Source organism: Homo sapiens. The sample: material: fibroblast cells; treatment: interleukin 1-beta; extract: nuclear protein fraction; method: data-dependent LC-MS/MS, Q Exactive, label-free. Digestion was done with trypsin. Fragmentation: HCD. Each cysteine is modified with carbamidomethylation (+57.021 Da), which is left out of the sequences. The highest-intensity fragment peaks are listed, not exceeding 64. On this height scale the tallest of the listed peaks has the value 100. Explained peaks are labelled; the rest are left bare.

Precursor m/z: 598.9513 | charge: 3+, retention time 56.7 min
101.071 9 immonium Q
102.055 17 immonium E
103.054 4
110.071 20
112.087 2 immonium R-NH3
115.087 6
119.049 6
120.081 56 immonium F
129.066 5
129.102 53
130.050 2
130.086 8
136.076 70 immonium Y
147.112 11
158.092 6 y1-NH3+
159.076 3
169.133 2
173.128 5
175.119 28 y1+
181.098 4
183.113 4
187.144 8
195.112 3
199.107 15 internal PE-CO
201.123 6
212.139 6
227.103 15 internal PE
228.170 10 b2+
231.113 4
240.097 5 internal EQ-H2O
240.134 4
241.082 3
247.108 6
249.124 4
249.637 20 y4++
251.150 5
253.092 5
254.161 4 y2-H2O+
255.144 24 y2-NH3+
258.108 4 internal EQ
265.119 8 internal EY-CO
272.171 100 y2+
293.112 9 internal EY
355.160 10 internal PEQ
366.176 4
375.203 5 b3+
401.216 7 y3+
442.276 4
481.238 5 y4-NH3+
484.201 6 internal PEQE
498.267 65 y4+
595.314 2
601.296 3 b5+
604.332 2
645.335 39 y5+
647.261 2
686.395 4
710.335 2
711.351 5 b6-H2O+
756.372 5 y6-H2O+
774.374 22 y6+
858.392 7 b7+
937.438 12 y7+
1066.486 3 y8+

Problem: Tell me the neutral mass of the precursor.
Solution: 1793.832 Da, the result of (m/z minus 1.00728) times 3.

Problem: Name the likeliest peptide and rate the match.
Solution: {"VKM(+15.99)PEQEYEFPEPR": "99%"}

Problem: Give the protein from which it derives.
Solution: Anthrax toxin receptor 1 (ANTXR1, Q9H6X2), residues 418 to 431.

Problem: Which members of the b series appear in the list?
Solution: b2, b3, b5 and b7.

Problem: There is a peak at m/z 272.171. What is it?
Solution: Ion y2+ is the peak at m/z 272.171: the last 2 residues (PR), charge 1+.

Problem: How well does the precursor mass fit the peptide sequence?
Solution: Error +1.5 ppm vs. calculated m/z 598.9504.